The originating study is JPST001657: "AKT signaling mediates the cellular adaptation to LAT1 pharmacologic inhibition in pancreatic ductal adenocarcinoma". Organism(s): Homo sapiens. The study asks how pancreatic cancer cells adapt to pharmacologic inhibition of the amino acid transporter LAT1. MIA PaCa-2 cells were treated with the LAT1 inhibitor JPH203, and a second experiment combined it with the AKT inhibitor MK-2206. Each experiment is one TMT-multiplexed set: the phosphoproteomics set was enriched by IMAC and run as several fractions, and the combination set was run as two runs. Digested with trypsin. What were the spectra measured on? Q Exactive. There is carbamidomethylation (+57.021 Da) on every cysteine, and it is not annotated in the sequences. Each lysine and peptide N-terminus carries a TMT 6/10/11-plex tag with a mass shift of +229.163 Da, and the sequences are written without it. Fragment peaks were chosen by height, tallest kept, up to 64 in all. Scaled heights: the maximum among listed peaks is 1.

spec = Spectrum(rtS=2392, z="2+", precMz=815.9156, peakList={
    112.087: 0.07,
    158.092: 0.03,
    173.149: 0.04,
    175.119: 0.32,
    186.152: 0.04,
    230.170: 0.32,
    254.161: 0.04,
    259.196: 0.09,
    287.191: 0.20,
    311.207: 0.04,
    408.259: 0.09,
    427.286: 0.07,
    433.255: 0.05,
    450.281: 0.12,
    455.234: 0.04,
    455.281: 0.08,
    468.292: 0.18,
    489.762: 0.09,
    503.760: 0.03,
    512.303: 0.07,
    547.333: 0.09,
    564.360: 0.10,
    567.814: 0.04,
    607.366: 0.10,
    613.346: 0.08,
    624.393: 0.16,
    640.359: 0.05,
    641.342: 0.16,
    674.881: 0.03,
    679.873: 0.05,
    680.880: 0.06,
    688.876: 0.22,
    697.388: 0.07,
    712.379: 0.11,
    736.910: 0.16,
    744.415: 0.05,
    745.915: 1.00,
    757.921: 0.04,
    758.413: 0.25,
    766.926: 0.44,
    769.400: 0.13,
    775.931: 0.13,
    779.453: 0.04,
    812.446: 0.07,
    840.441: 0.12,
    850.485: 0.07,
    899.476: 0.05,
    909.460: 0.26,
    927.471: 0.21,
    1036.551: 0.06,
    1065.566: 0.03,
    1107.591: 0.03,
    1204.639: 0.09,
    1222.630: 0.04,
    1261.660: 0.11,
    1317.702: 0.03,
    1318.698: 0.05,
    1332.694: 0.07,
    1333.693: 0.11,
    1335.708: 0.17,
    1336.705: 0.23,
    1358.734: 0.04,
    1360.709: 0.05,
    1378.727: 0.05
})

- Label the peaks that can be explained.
  175.119,y1 +R
624.393,y5
287.191,b1 +G
455.281,b3 +PA
512.303,b4 +G
641.342,b5 +E
712.379,b6 +A
769.400,b7 +G
840.441,b8 +A
158.092,y1-NH3
607.366,y5-NH3
909.460,b9-H3PO4
1358.734,b13-H3PO4
679.873,b13-H3PO4++
259.196,a1
427.286,a3
613.346,a5
812.446,a8
766.926,prec-H3PO4++
450.281,internal PPVR
112.087,imm. R-NH3
230.170,cleaved tag

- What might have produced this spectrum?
  GPAGEAGAS(+79.97)PPVRR (99%)

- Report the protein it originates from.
  Beta-2-syntrophin (SNTB2, Q13425), residues 102 to 115.

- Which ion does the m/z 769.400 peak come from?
  At m/z 769.400: b7, corresponding to the first 7 residues (GPAGEAG), charge 1+.

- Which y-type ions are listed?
  y1 and y5.

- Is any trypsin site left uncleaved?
  1 (after R13).